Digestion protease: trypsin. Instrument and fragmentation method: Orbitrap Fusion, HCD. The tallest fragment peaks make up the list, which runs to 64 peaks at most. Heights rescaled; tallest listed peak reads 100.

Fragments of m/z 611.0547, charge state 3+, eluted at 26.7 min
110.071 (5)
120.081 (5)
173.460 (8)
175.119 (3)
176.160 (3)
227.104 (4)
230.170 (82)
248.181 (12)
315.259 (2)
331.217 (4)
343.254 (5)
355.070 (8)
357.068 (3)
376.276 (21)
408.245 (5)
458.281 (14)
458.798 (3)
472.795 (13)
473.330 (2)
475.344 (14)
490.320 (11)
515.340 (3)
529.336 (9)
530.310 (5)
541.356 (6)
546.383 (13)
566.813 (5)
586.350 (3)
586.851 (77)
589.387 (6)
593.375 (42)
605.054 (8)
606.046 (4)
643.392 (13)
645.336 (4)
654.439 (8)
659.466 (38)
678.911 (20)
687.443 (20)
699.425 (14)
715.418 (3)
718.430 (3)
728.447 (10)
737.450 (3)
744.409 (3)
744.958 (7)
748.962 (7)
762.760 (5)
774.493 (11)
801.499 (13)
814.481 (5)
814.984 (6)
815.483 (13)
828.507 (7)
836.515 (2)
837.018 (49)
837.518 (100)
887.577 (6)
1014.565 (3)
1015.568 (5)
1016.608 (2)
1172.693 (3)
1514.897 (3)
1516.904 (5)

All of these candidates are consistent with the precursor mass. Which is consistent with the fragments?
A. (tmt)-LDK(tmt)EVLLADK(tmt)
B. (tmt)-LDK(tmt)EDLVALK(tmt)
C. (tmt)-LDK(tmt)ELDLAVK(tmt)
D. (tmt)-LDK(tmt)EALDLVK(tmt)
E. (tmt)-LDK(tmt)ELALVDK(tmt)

The answer is C. b and y ions that find a matching peak: 9 for A, 13 for B, 17 for C, 11 for D and 11 for E.

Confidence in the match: 0.99
Fragment assignments: 376.276 y1 | 475.344 y2 | 546.383 y3 | 659.466 y4 | 774.493 y5 | 887.577 y6 | 687.443 y8^2 | 744.958 y9^2 | 343.254 b1 | 458.281 b2 | 472.795 b4^2 | 529.336 b5^2 | 1172.693 b6 | 586.851 b6^2 | 643.392 b7^2 | 678.911 b8^2 | 728.447 b9^2 | 315.259 a1 | 605.054 prec-18^3 | 715.418 internal-DK(tmt)EL | 230.170 intact tag